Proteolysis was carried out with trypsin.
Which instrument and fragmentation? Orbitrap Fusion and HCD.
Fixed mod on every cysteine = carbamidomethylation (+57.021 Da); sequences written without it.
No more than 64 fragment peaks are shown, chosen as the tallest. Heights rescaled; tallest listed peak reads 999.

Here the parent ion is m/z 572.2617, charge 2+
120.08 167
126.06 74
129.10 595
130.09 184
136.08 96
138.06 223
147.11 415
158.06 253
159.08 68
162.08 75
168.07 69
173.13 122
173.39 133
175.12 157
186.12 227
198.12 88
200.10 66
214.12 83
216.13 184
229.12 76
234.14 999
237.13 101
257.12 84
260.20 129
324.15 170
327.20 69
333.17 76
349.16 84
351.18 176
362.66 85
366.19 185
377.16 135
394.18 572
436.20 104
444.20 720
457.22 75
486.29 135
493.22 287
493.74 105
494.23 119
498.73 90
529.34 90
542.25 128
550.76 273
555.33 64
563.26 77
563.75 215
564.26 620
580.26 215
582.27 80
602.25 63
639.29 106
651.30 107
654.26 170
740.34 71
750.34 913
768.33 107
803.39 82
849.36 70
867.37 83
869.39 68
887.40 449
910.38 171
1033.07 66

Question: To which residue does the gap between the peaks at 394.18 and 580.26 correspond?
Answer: The gap is 186.08, which matches tryptophan (W), residue mass 186.08.

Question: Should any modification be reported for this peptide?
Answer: Yes. The peptide carries the following: carbamylation on the N-terminus.

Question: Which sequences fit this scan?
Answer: {"[+43.0058]-NVHWAGSDSK": 0.90}

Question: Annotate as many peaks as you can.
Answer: 147.11 [y1], 234.14 [y2], 436.20 [y4], 493.22 [y5], 564.26 [y6], 750.34 [y7], 887.40 [y8], 444.20 [y8^2+], 493.74 [y9^2+], 158.06 [b1], 257.12 [b2], 394.18 [b3], 580.26 [b4], 651.30 [b5], 910.38 [b8], 129.10 [y1-H2O], 130.09 [y1-NH3], 216.13 [y2-H2O], 869.39 [y8-H2O], 377.16 [b3-NH3], 366.19 [a3], 563.26 [prec-H2O^2+], 563.75 [prec-NH3^2+], 237.13 [int VH], 324.15 [int HW]

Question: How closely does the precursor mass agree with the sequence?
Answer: We calculate m/z 572.2625, so the error is -1.4 ppm.

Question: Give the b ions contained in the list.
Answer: b1, b2, b3, b4, b5 and b8.

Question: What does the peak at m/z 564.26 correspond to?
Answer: Ion y6 is the peak at m/z 564.26: the last 6 residues (AGSDSK), charge 1+.

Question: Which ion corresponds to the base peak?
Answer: The ion observed at m/z 234.14 is y2. It represents the last 2 residues (SK), charge 1+.